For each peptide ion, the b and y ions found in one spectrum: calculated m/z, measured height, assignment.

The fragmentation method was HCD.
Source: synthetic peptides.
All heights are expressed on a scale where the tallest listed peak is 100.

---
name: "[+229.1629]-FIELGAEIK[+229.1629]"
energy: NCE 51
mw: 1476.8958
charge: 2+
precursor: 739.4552
ms2:
- [376.276, 24, "y1"]
- [377.239, 100, "b1"]
- [489.360, 12, "y2"]
- [490.323, 31, "b2"]
- [618.402, 3, "y3"]
- [619.365, 39, "b3"]
- [689.440, 2, "y4"]
- [732.449, 7, "b4"]
- [746.461, 3, "y5"]
- [789.471, 11, "b5"]
- [860.508, 3, "b6"]

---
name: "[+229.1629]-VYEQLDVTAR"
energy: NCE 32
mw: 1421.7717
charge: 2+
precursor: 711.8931
ms2:
- [175.119, 50, "y1"]
- [246.156, 5, "y2"]
- [329.239, 47, "b1"]
- [347.204, 7, "y3"]
- [446.272, 96, "y4"]
- [492.302, 17, "b2"]
- [561.299, 7, "y5"]
- [621.345, 28, "b3"]
- [674.383, 6, "y6"]
- [749.403, 29, "b4"]
- [802.442, 17, "y7"]
- [862.487, 17, "b5"]
- [931.484, 15, "y8"]
- [977.514, 100, "b6"]
- [1076.583, 17, "b7"]
- [1094.548, 63, "y9"]
- [1177.630, 11, "b8"]

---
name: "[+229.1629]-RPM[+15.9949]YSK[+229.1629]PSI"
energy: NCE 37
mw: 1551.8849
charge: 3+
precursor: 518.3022
ms2:
- [132.102, 3, "y1"]
- [193.639, 9, "b1²⁺"]
- [219.134, 27, "y2"]
- [316.187, 100, "y3"]
- [386.271, 12, "b1"]
- [584.318, 9, "y8²⁺"]
- [619.360, 13, "b6²⁺"]
- [630.359, 13, "b3"]
- [667.886, 78, "b7²⁺"]
- [673.445, 27, "y4"]
- [760.477, 21, "y5"]
- [923.540, 6, "y6"]

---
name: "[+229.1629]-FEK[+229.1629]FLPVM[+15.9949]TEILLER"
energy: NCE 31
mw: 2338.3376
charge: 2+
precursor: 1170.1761
ms2:
- [175.119, 53, "y1"]
- [377.239, 8, "b1"]
- [417.246, 9, "y3"]
- [506.281, 19, "b2"]
- [530.330, 7, "y4"]
- [643.414, 25, "y5"]
- [772.456, 15, "y6"]
- [848.973, 15, "b10²⁺"]
- [863.539, 30, "b3"]
- [873.504, 28, "y7"]
- [905.515, 18, "b11²⁺"]
- [917.539, 12, "y13²⁺"]
- [962.057, 22, "b12²⁺"]
- [982.060, 10, "y14²⁺"]
- [1010.608, 45, "b4"]
- [1018.599, 12, "b13²⁺"]
- [1083.120, 10, "b14²⁺"]
- [1123.692, 100, "b5"]
- [1216.661, 42, "y10"]
- [1319.813, 18, "b7"]
- [1476.813, 12, "y12"]

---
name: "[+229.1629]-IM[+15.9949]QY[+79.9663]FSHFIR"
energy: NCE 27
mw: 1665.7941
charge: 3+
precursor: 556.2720
ms2:
- [175.119, 55, "y1"]
- [286.669, 63, "y4²⁺"]
- [288.203, 30, "y2"]
- [330.185, 38, "y5²⁺"]
- [343.254, 27, "b1"]
- [403.719, 18, "y6²⁺"]
- [435.271, 94, "y3"]
- [490.290, 36, "b2"]
- [525.234, 17, "y7²⁺"]
- [572.330, 67, "y4"]
- [616.772, 48, "b7²⁺"]
- [618.348, 82, "b3"]
- [659.362, 100, "y5"]
- [662.781, 15, "y9²⁺"]
- [690.306, 29, "b8²⁺"]
- [746.849, 37, "b9²⁺"]
- [806.431, 64, "y6"]
- [861.378, 37, "b4"]
- [1008.446, 12, "b5"]
- [1049.460, 12, "y7"]
- [1095.478, 11, "b6"]

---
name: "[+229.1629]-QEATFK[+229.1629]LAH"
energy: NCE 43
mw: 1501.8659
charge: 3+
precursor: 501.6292
ms2:
- [120.081, 19, "F immonium"]
- [156.077, 100, "y1"]
- [227.114, 10, "y2"]
- [340.198, 2, "y3"]
- [358.229, 14, "b1"]
- [487.271, 31, "b2"]
- [558.308, 17, "b3"]
- [573.329, 2, "y8²⁺"]
- [582.345, 49, "b6²⁺"]
- [638.887, 6, "b7²⁺"]
- [659.356, 18, "b4"]
- [674.405, 2, "b8²⁺"]
- [697.456, 2, "y4"]
- [806.425, 10, "b5"]
- [844.524, 1, "y5"]

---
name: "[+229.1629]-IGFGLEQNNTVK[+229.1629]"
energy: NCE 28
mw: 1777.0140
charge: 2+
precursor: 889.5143
ms2:
- [343.254, 76, "b1"]
- [376.276, 100, "y1"]
- [400.276, 21, "b2"]
- [475.344, 24, "y2"]
- [547.344, 30, "b3"]
- [576.392, 17, "y3"]
- [604.366, 16, "b4"]
- [690.435, 16, "y4"]
- [717.450, 21, "b5"]
- [718.391, 11, "y11²⁺"]
- [804.478, 21, "y5"]
- [846.492, 38, "b6"]
- [932.536, 29, "y6"]
- [974.551, 12, "b7"]
- [1061.579, 19, "y7"]
- [1088.594, 9, "b8"]
- [1174.663, 7, "y8"]
- [1202.637, 8, "b9"]
- [1231.684, 19, "y9"]
- [1303.684, 11, "b10"]
- [1378.753, 8, "y10"]
- [1402.753, 25, "b11"]
- [1435.774, 40, "y11"]

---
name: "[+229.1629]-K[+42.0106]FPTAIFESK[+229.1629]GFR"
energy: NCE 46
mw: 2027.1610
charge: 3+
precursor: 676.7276
ms2:
- [175.119, 28, "y1"]
- [200.642, 2, "b1²⁺"]
- [274.176, 2, "b2²⁺"]
- [322.187, 4, "y2"]
- [373.226, 5, "b4²⁺"]
- [379.209, 8, "y3"]
- [400.276, 100, "b1"]
- [412.253, 7, "y5²⁺"]
- [476.774, 2, "y6²⁺"]
- [547.344, 64, "b2"]
- [642.369, 3, "y9²⁺"]
- [692.893, 2, "y10²⁺"]
- [736.467, 3, "y4"]
- [741.419, 9, "y11²⁺"]
- [745.445, 15, "b4"]
- [814.954, 3, "y12²⁺"]
- [816.482, 21, "b5"]
- [823.499, 10, "y5"]
- [929.566, 5, "b6"]
- [952.541, 7, "y6"]
- [1099.610, 12, "y7"]
- [1212.694, 5, "y8"]
- [1283.731, 5, "y9"]
- [1384.779, 4, "y10"]
- [1481.831, 7, "y11"]

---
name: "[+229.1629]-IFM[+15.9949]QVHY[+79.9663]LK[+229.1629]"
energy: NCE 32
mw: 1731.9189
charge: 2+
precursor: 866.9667
ms2:
- [343.254, 100, "b1"]
- [376.276, 85, "y1"]
- [435.228, 3, "y4²⁺"]
- [489.360, 56, "y2"]
- [490.323, 51, "b2"]
- [501.276, 6, "b6²⁺"]
- [622.309, 5, "y7²⁺"]
- [622.790, 10, "b7²⁺"]
- [637.358, 19, "b3"]
- [695.843, 27, "y8²⁺"]
- [732.389, 51, "y3"]
- [765.417, 27, "b4"]
- [864.485, 38, "b5"]
- [869.448, 90, "y4"]
- [968.517, 35, "y5"]
- [1001.544, 15, "b6"]
- [1096.575, 7, "y6"]
- [1243.611, 8, "y7"]
- [1244.574, 15, "b7"]
- [1357.658, 10, "b8"]
- [1390.679, 11, "y8"]